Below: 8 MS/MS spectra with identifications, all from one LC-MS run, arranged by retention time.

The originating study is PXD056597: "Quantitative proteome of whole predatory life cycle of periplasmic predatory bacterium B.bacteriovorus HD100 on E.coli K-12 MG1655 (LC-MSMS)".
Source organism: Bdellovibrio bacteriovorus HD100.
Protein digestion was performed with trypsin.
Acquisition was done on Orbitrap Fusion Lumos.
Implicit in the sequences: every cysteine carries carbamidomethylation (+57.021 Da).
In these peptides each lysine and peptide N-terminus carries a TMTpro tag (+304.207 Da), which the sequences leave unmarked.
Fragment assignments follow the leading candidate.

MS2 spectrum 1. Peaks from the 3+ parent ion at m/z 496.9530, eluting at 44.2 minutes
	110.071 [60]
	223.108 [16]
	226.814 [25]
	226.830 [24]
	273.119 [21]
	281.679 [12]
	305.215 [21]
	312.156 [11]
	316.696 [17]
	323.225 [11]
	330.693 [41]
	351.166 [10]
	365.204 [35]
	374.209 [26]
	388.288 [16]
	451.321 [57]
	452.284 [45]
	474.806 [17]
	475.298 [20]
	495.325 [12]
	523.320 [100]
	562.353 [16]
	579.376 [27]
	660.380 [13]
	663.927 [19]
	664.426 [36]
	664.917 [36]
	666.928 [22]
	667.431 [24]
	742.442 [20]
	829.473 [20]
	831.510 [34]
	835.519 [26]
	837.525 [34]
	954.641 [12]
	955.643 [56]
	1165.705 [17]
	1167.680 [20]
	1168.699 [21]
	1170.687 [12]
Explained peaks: y1 451.321, y2 579.376, y3 742.442, y4 829.473, b1 452.284, b2 523.320, b3 660.380, b3 2+ 330.693, b4 2+ 374.209, y2-NH3 562.353, y2-NH3 2+ 281.679, b4-H2O 2+ 365.204, a2 495.325, imm(H) 110.071, intact tag 305.215
Peptide call: FAHSYQK
Estimated confidence: 0.99
Alternative assignments: none found
Calculated monoisotopic mass: 1487.8382 Da

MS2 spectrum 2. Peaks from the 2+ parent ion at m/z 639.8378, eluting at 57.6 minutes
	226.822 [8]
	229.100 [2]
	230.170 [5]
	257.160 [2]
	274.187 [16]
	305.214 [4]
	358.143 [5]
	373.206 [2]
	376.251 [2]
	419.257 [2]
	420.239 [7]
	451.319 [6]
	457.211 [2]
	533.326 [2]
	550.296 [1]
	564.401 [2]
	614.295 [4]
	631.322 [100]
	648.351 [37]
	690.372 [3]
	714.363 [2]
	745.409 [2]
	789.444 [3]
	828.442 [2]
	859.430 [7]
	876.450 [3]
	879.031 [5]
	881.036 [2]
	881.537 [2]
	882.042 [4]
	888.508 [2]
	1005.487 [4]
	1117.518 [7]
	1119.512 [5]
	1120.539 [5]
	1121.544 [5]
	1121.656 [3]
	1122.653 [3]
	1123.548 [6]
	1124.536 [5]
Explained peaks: y2 274.187, y5 631.322, y7 859.430, b1 420.239, b2 533.326, b3 648.351, b4 745.409, b5 876.450, b6 1005.487, y2-NH3 257.160, y5-NH3 614.295, PM internal 229.100, PME internal 358.143, IDPM internal 457.211, intact tag 305.214
Peptide call: DIDPMEVR
Estimated confidence: 0.99
Alternative assignments: none found
Calculated monoisotopic mass: 1277.6610 Da

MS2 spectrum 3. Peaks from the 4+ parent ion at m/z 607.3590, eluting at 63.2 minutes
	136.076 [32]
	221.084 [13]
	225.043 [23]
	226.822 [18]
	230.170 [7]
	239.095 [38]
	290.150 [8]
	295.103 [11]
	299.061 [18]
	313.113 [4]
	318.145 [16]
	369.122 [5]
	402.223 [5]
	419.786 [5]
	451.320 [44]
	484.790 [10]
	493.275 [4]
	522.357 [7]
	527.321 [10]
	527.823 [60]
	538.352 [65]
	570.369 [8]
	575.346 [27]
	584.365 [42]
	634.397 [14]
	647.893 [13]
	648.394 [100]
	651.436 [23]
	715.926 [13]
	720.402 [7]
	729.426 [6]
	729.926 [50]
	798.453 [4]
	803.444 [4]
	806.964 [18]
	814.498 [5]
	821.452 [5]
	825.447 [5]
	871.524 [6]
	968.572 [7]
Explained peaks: y1 451.320, y2 538.352, y3 651.436, y4 814.498, y5 871.524, y6 968.572, y6 2+ 484.790, b2 2+ 419.786, b4 2+ 527.823, b5 2+ 584.365, b6 2+ 648.394, b7 2+ 729.926, b9 2+ 806.964, b9-NH3 2+ 798.453, YPG internal 318.145, imm(Y) 136.076
Peptide call: TKSEIQYPGYLSK
Estimated confidence: 0.99
Alternative assignments: none found
Calculated monoisotopic mass: 2425.4038 Da

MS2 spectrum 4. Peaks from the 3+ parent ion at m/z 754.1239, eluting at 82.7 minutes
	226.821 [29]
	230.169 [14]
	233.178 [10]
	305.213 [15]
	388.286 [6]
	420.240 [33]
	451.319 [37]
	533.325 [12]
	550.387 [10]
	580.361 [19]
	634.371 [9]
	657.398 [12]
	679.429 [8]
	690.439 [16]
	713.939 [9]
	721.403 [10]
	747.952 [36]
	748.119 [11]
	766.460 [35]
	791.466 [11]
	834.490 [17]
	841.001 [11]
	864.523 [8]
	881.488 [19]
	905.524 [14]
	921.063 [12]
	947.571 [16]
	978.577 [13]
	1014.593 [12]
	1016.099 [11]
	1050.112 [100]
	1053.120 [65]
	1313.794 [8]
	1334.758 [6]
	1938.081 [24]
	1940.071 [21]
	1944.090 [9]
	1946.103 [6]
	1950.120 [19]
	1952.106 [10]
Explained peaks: y1 451.319, y2 580.361, y3 679.429, y4 766.460, y5 881.488, y6 1313.794, y6 2+ 657.398, y7 2+ 713.939, y10 2+ 864.523, y11 2+ 921.063, b1 420.240, b2 533.325, b3 634.371, b4 721.403, b5 834.490, b6 947.571, b7 2+ 690.439, b8 2+ 747.952, b9 2+ 791.466, b10 2+ 841.001, b11 2+ 905.524, prec-H2O 3+ 748.119, intact tag 305.213
Peptide call: DITSLIKDSVEK
Estimated confidence: 0.99
Alternative assignments: none found
Calculated monoisotopic mass: 2259.3507 Da

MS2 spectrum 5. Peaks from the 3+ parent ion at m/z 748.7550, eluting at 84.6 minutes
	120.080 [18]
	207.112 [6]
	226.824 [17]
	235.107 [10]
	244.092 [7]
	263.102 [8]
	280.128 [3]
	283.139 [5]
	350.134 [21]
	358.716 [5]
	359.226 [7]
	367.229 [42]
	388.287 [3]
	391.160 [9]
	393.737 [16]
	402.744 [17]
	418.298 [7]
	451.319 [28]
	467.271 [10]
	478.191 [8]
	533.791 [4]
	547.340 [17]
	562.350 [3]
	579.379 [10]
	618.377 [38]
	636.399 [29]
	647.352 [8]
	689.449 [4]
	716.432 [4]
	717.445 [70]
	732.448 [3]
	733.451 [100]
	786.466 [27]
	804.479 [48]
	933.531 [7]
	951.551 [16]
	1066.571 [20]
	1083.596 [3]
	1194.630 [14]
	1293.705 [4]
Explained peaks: y1 451.319, y2 579.379, y3 636.399, y4 733.451, y4 2+ 367.229, y5 2+ 402.744, b1 418.298, b2 547.340, b3 618.377, b4 717.445, b5 804.479, b6 951.551, b7 1066.571, b8 1194.630, b9 1293.705, y2-NH3 562.350, y4-NH3 2+ 358.716, b5-H2O 786.466, b6-H2O 933.531, a4 689.449, SF-CO internal 207.112, SF internal 235.107, DQ internal 244.092, FD internal 263.102, PGQ internal 283.139, SFD internal 350.134, FDQ internal 391.160, SFDQ internal 478.191, imm(F) 120.080
Peptide call: LEAVSFDQVFAPGQK
Estimated confidence: 0.99
Alternative assignments: none found
Calculated monoisotopic mass: 2243.2447 Da

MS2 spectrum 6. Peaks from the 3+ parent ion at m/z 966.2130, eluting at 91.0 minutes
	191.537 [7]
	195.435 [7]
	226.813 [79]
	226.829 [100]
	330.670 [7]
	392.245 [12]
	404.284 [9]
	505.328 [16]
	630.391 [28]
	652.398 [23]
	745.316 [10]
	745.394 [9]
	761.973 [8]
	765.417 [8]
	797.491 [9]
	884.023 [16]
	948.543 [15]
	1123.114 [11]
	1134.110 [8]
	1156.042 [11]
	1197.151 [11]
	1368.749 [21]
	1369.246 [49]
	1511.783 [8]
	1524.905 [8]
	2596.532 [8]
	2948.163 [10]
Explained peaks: y5 630.391, y18 2+ 1123.114, b1 392.245, b2 505.328, b3 652.398, b8 2+ 761.973, b9 2+ 797.491, b16 2+ 1134.110
Peptide call: SIFPLVEKAGDEVSADLLTQR
Estimated confidence: 0.90
Alternative assignments: none found
Calculated monoisotopic mass: 2895.6203 Da

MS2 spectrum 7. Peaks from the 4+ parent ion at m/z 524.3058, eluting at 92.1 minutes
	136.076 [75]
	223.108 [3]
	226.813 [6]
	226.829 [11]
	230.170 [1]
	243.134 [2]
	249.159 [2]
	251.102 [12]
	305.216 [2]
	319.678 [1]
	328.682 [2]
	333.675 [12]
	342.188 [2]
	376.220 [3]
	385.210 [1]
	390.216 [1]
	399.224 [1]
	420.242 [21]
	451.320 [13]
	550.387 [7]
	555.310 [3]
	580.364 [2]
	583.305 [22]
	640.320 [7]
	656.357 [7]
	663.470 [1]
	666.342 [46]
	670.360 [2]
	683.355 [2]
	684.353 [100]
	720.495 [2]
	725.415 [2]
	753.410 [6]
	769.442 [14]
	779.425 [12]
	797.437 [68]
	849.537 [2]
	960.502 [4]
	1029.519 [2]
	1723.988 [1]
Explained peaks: y1 451.320, y2 550.387, y3 663.470, y4 720.495, y5 849.537, b1 420.242, b2 583.305, b3 684.353, b4 797.437, b5 960.502, b3-H2O 666.342, b4-H2O 779.425, b6-H2O 1029.519, a2 555.310, a3 656.357, a4 769.442, YS-CO internal 223.108, YS internal 251.102, VVEG internal 385.210, VEGL internal 399.224, imm(Y) 136.076, intact tag 305.216
Peptide call: DYTIYSVVEGLVK
Estimated confidence: 0.99
Alternative assignments: none found
Calculated monoisotopic mass: 2093.1906 Da

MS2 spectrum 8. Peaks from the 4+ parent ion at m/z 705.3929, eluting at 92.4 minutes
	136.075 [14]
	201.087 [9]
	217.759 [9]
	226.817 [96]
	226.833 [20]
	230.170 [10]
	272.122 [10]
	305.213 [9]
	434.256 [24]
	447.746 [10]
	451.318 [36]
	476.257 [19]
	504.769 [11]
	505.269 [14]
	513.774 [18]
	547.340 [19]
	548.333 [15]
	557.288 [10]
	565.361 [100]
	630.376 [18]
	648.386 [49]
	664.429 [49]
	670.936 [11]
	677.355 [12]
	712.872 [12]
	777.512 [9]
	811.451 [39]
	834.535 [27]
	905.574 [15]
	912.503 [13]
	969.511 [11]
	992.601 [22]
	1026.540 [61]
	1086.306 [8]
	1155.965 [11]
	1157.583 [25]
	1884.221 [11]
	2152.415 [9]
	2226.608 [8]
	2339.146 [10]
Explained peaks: y1 451.318, y2 565.361, y3 664.429, y4 777.512, y5 834.535, y6 905.574, y7 992.601, b1 434.256, b2 547.340, b3 648.386, b4 811.451, b5 912.503, b6 969.511, b7 1026.540, b8 1157.583, y2-NH3 548.333, b3-H2O 630.376, AE internal 201.087, AAE internal 272.122, imm(Y) 136.075, intact tag 305.213
Peptide call: ELTYTGGMITAAEALSAGLVNK
Estimated confidence: 0.99
Alternative assignments: none found
Calculated monoisotopic mass: 2817.5443 Da